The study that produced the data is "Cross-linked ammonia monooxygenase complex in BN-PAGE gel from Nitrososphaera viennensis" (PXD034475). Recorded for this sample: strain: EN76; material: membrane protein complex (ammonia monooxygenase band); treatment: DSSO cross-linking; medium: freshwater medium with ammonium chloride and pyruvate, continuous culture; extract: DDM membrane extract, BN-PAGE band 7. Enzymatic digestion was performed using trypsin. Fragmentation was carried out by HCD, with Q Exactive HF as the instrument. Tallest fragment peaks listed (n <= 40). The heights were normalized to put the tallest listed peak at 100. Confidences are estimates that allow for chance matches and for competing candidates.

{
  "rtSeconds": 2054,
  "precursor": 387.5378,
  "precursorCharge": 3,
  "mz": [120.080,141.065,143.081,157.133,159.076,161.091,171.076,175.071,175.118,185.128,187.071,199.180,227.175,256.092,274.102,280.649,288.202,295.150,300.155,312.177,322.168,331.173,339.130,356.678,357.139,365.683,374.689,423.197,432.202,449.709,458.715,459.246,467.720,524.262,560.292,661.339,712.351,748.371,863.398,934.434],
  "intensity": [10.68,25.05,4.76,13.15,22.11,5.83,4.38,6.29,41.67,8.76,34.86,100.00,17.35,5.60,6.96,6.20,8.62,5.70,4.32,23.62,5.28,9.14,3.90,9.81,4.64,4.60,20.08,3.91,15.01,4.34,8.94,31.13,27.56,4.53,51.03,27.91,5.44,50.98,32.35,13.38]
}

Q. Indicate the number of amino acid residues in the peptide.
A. 10 residues long.

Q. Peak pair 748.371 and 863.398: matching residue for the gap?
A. Measured gap 115.027 versus residue mass 115.027: a match to aspartate (D).

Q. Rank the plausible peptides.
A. LIADSTTFHR [0.99]

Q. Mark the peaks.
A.
Imm-F 120.080
int. IA-CO 157.133
int. AD-CO 159.076
y1 175.118
int. IA 185.128
int. AD 187.071
a2 199.180
b2 227.175
int. ADS-H2O 256.092
int. ADS 274.102
y4++ 280.649
y2-NH3 295.150
int. IAD 300.155
y2 312.177
y5-H2O++ 322.168
y5++ 331.173
y6-H2O++ 365.683
y6++ 374.689
y7-H2O++ 423.197
y7++ 432.202
y8-H2O++ 458.715
y3 459.246
y8++ 467.720
y9++ 524.262
y4 560.292
y5 661.339
y6 748.371
y7 863.398
y8 934.434

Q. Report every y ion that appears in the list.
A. y1, y2, y3, y4, y5, y6, y7, y8 and y9.

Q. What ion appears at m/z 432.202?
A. The m/z 432.202 peak is y7++, meaning the last 7 residues (DSTTFHR), charge 2+.